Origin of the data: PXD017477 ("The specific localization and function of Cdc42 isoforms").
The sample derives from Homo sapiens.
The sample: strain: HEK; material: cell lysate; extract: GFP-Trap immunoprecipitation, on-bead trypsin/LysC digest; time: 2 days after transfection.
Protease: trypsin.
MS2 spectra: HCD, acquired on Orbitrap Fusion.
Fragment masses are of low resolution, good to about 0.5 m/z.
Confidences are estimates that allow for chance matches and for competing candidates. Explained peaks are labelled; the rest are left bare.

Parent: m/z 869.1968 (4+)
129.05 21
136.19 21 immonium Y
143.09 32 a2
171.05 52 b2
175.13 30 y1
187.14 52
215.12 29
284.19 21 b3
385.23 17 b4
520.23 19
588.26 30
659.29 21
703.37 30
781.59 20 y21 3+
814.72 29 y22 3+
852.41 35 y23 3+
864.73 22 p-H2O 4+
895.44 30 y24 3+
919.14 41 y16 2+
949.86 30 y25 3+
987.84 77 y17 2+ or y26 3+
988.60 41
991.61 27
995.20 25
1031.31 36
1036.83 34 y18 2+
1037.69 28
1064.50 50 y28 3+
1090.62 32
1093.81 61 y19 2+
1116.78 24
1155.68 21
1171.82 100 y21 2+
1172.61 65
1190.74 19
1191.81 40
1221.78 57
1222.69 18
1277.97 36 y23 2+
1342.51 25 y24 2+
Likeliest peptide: VALTENYELVGVIVHSGQAHAGHYYSFIKDR
Conf.: 0.90
Next best: -
Mods: none
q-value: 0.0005
Neutral mass: 3472.758 Da
Stretches of unproven order: V1-A2, E5-N6, G11-V12, V14-H15, S16-D30